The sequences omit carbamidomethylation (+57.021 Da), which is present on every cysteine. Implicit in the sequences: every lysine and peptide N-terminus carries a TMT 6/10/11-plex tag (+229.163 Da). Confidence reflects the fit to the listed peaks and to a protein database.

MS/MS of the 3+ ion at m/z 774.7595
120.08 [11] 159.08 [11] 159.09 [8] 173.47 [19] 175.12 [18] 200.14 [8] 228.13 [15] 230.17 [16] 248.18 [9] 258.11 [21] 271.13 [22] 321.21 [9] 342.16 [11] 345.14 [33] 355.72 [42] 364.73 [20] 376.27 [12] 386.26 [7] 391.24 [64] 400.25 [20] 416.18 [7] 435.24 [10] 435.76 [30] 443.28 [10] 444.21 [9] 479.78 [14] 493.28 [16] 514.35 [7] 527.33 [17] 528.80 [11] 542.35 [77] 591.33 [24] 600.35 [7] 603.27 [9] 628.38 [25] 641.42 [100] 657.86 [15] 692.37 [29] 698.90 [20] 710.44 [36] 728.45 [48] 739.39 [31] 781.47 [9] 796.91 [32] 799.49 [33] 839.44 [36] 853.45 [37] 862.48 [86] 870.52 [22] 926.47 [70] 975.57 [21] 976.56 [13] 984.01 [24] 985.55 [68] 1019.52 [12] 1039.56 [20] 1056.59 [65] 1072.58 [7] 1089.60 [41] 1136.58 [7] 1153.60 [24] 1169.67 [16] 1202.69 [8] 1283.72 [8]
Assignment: GVGVVSAADALNLSFTGVM[Oxidation]LR
Estimated confidence: 99%
Mods: oxidation on M19; Elemental formula: C99[13C]4H173N26[15N]O31S; Mass error: -2.1 ppm; Share of listed intensity explained: 65%; Protein match: NADH-ubiquinone oxidoreductase 49 kDa subunit-like protein (CTHT_0057080, G0SCG0); Protein positions: 317-337; Species: Chaetomium thermophilum; Neutral mass: 2321.257 Da; Order not fixed by the main ion series: G1-V2, G17-V18, M19-L20
Peak labels: 175.12 y1, 435.24 y3, 591.33 y5, 692.37 y6, 839.44 y7, 926.47 y8, 1039.56 y9, 1153.60 y10, 386.26 b2, 443.28 b3, 542.35 b4, 641.42 b5, 728.45 b6, 799.49 b7, 870.52 b8, 985.55 b9, 1056.59 b10, 1169.67 b11, 1283.72 b12, 527.33 y5-64, 628.38 y6-64, 862.48 y8-64, 1089.60 y10-64, 1136.58 y10-17, 1202.69 y11-64, 710.44 b6-18, 781.47 b7-18, 514.35 a4, 159.08 int SA, 200.14 int LN-28, 228.13 int LN, 258.11 int AAD, 345.14 int SAAD, 120.08 immonium F, 230.17 whole tag

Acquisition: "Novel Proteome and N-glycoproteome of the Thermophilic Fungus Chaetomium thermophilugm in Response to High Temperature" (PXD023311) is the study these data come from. Organism(s): Thermochaetoides thermophila. Sample details: strain: CGMCC 3.17990; material: mycelium; medium: CCM medium; time: 3 days growth; temperature: 30, 50 and 55 °C mixed in one TMT set; fraction: 7. The digestion used trypsin. How were the spectra acquired? On Q Exactive Plus, using HCD.